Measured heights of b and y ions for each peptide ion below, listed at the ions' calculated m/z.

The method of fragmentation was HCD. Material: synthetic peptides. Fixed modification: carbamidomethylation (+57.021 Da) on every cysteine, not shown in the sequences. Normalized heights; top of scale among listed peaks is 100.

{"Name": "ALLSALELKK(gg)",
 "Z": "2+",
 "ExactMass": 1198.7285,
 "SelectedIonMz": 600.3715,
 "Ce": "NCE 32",
 "peaks": {"185.1284": [85.0, "b2"],"261.1557": [26.0, "y1"],"298.2125": [23.0, "b3"],"385.2445": [8.0, "b4"],"389.2507": [38.0, "y2"],"456.2816": [7.0, "b5"],"502.3347": [47.0, "y3"],"631.3774": [43.0, "y4"],"744.4614": [50.0, "y5"],"815.4985": [47.0, "y6"],"902.5306": [100.0, "y7"],"1015.6146": [24.0, "y8"]}}

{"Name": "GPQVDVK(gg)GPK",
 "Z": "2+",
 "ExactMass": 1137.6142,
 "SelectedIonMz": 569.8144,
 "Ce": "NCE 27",
 "peaks": {"147.1128": [2.0, "y1"],"155.0815": [20.0, "b2"],"244.1656": [6.0, "y2"],"283.1401": [30.0, "b3"],"301.1870": [33.0, "y3"],"379.2138": [2.0, "y6²⁺"],"382.2085": [18.0, "b4"],"492.7773": [6.0, "y8²⁺"],"497.2354": [7.0, "b5"],"541.3036": [37.0, "y9²⁺"],"543.3250": [20.0, "y4"],"596.3038": [6.0, "b6"],"642.3933": [24.0, "y5"],"757.4203": [100.0, "y6"],"838.4418": [18.0, "b7"],"856.4887": [97.0, "y7"],"895.4632": [4.0, "b8"],"984.5472": [40.0, "y8"]}}

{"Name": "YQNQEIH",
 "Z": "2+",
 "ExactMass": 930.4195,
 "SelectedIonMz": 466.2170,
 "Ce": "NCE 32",
 "peaks": {"156.0768": [100.0, "y1"],"269.1608": [45.0, "y2"],"292.1292": [25.0, "b2"],"398.2034": [14.0, "y3"],"406.1721": [3.0, "b3"],"526.2620": [7.0, "y4"],"640.3049": [57.0, "y5"],"768.3635": [7.0, "y6"]}}

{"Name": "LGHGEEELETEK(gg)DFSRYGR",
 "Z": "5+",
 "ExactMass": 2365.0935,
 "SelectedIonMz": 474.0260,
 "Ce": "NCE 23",
 "peaks": {"171.1128": [2.0, "b2"],"247.6215": [9.0, "b5²⁺"],"308.1717": [4.0, "b3"],"312.1428": [15.0, "b6²⁺"],"319.6721": [6.0, "y5²⁺"],"376.6641": [39.0, "b7²⁺"],"381.5282": [27.0, "y8³⁺"],"393.2063": [36.0, "y6²⁺"],"424.5424": [8.0, "y9³⁺"],"433.2061": [20.0, "b8²⁺"],"450.7198": [63.0, "y7²⁺"],"458.2250": [69.0, "y10³⁺"],"489.5634": [8.0, "b12³⁺"],"494.2358": [11.0, "b5"],"497.7274": [17.0, "b9²⁺"],"501.2392": [29.0, "y11³⁺"],"538.9339": [58.0, "y12³⁺"],"548.2513": [7.0, "b10²⁺"],"571.7887": [66.0, "y8²⁺"],"581.9481": [10.0, "y13³⁺"],"623.2784": [24.0, "b6"],"636.3100": [44.0, "y9²⁺"],"686.8339": [100.0, "y10²⁺"],"686.9836": [6.0, "y16³⁺"],"751.3552": [41.0, "y11²⁺"],"752.3210": [71.0, "b7"],"807.8972": [7.0, "y12²⁺"],"865.4050": [16.0, "b8"],"872.4185": [4.0, "y13²⁺"],"994.4476": [7.0, "b9"]}}

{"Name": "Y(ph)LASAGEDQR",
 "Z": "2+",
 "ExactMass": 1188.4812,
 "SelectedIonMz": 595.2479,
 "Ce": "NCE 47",
 "peaks": {"175.1190": [44.0, "y1"],"303.1775": [100.0, "y2"],"357.1210": [10.0, "b2"],"418.2045": [6.0, "y3"],"604.2686": [10.0, "y5"],"675.3057": [5.0, "y6"],"762.3376": [9.0, "y7"],"833.3748": [5.0, "y8"]}}

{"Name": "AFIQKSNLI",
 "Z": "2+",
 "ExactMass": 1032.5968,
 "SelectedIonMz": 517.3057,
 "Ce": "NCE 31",
 "peaks": {"132.1019": [33.0, "y1"],"219.1128": [100.0, "b2"],"245.1860": [11.0, "y2"],"332.1969": [12.0, "b3"],"408.2529": [23.0, "y7²⁺"],"574.3559": [58.0, "y5"],"702.4145": [77.0, "y6"],"789.4254": [28.0, "b7"],"815.4985": [70.0, "y7"],"902.5094": [15.0, "b8"]}}

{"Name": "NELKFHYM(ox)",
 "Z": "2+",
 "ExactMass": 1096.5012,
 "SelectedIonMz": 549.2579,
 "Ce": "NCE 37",
 "peaks": {"166.0532": [77.0, "y1"],"244.0928": [100.0, "b2"],"329.1166": [83.0, "y2"],"357.1768": [30.0, "b3"],"385.2032": [5.0, "b6²⁺"],"427.7151": [11.0, "y6²⁺"],"466.1755": [75.0, "y3"],"485.2718": [3.0, "b4"],"492.2364": [3.0, "y7²⁺"],"613.2439": [59.0, "y4"],"632.3402": [12.0, "b5"],"741.3389": [45.0, "y5"],"769.3992": [16.0, "b6"],"854.4229": [35.0, "y6"],"983.4655": [4.0, "y7"]}}

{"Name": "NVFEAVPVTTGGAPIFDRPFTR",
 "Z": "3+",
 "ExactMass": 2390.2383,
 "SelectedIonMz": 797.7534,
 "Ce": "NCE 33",
 "peaks": {"175.1190": [4.0, "y1"],"214.1186": [15.0, "b2"],"338.6981": [1.0, "y5²⁺"],"361.1870": [8.0, "b3"],"490.2296": [5.0, "b4"],"520.2878": [9.0, "y4"],"561.2667": [6.0, "b5"],"574.8142": [2.0, "y9²⁺"],"638.8435": [2.0, "y11²⁺"],"660.3351": [2.0, "b6"],"667.3542": [3.0, "y12²⁺"],"676.3889": [14.0, "y5"],"717.8781": [2.0, "y13²⁺"],"768.4019": [7.0, "y14²⁺"],"817.9361": [2.0, "y15²⁺"],"866.4625": [100.0, "y16²⁺"],"915.9967": [11.0, "y17²⁺"],"951.5153": [12.0, "y18²⁺"],"1016.0366": [10.0, "y19²⁺"],"1089.5708": [21.0, "y20²⁺"],"1148.6211": [2.0, "y9"]}}

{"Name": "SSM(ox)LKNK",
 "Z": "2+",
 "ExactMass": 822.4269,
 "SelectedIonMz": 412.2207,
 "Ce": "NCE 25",
 "peaks": {"147.1128": [41.7, "y1"],"175.0713": [50.0, "b2"],"261.1557": [50.0, "y2"],"322.1067": [33.3, "b3"],"325.1887": [75.0, "y5²⁺"],"368.7047": [100.0, "y6²⁺"],"389.2507": [33.3, "y3"],"435.1908": [8.3, "b4"],"502.3347": [58.3, "y4"],"649.3702": [66.7, "y5"],"677.3287": [50.0, "b6"],"736.4022": [8.3, "y6"]}}

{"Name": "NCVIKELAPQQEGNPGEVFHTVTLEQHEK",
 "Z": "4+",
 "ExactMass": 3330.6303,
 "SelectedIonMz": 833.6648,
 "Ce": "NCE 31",
 "peaks": {"147.1128": [6.8, "y1"],"275.0808": [83.1, "b2"],"276.1554": [6.8, "y2"],"372.6891": [5.1, "b6²⁺"],"374.1493": [100.0, "b3"],"413.2143": [27.1, "y3"],"442.7273": [6.8, "y7²⁺"],"487.2333": [33.9, "b4"],"541.2729": [16.9, "y4"],"611.3148": [16.9, "y10²⁺"],"670.3155": [25.4, "y5"],"684.8489": [6.8, "y11²⁺"],"734.3832": [11.9, "y12²⁺"],"744.3709": [25.4, "b6"],"783.3995": [10.2, "y6"],"791.3881": [8.5, "b14²⁺"],"802.0558": [20.3, "y21³⁺"],"827.4152": [8.5, "y14²⁺"],"857.4550": [23.7, "b7"],"868.4252": [11.9, "b16²⁺"],"875.9416": [91.5, "y15²⁺"],"884.4472": [39.0, "y7"],"928.4921": [89.8, "b8"],"932.9465": [10.2, "b17²⁺"],"949.1420": [6.8, "y25³⁺"],"961.4738": [35.6, "y17²⁺"],"982.4807": [5.1, "b18²⁺"],"983.5156": [27.1, "y8"],"1025.9951": [27.1, "y18²⁺"],"1084.5634": [47.5, "y9"],"1090.0244": [18.6, "y19²⁺"],"1153.6034": [18.6, "b10"],"1202.5801": [20.3, "y21²⁺"],"1221.6222": [27.1, "y10"],"1368.6907": [23.7, "y11"],"1467.7590": [8.5, "y12"],"1750.8759": [8.5, "y15"]}}

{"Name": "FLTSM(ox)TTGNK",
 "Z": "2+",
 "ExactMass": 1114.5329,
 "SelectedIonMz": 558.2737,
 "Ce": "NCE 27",
 "peaks": {"147.1128": [2.0, "y1"],"261.1598": [34.0, "b2"],"318.1772": [6.0, "y3"],"362.2074": [6.0, "b3"],"377.6736": [2.0, "y7²⁺"],"419.2249": [2.0, "y4"],"428.1975": [10.0, "y8²⁺"],"484.7395": [4.0, "y9²⁺"],"520.2725": [7.0, "y5"],"667.3079": [8.0, "y6"],"754.3400": [24.0, "y7"],"855.3917": [100.0, "b8"],"968.4717": [8.0, "y9"]}}

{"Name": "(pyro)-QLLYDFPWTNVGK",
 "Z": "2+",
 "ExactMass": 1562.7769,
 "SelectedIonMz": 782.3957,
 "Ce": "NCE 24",
 "peaks": {"147.1128": [2.0, "y1"],"204.1343": [19.0, "y2"],"303.2027": [5.0, "y3"],"338.2074": [31.0, "b3"],"401.2163": [2.0, "y7²⁺"],"417.2456": [7.0, "y4"],"474.7505": [6.0, "y8²⁺"],"501.2708": [17.0, "b4"],"518.2933": [10.0, "y5"],"613.7957": [13.0, "y10²⁺"],"616.2977": [50.0, "b5"],"670.3377": [4.0, "y11²⁺"],"704.3726": [7.0, "y6"],"763.3661": [10.0, "b6"],"801.4254": [100.0, "y7"],"860.4189": [1.0, "b7"],"948.4938": [34.0, "y8"],"1046.4982": [2.0, "b8"],"1063.5208": [38.0, "y9"],"1226.5841": [8.0, "y10"],"1360.6572": [5.0, "b11"]}}

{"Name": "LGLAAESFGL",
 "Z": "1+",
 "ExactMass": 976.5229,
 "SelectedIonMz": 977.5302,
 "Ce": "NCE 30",
 "peaks": {"132.1019": [13.2, "y1"],"171.1128": [28.3, "b2"],"189.1234": [41.5, "y2"],"284.1969": [100.0, "b3"],"336.1918": [64.2, "y3"],"355.2340": [75.5, "b4"],"423.2238": [15.1, "y4"],"426.2711": [60.4, "b5"],"552.2664": [20.8, "y5"],"555.3137": [56.6, "b6"],"623.3035": [22.6, "y6"],"642.3457": [69.8, "b7"],"789.4141": [32.1, "b8"],"864.4462": [24.5, "y9"]}}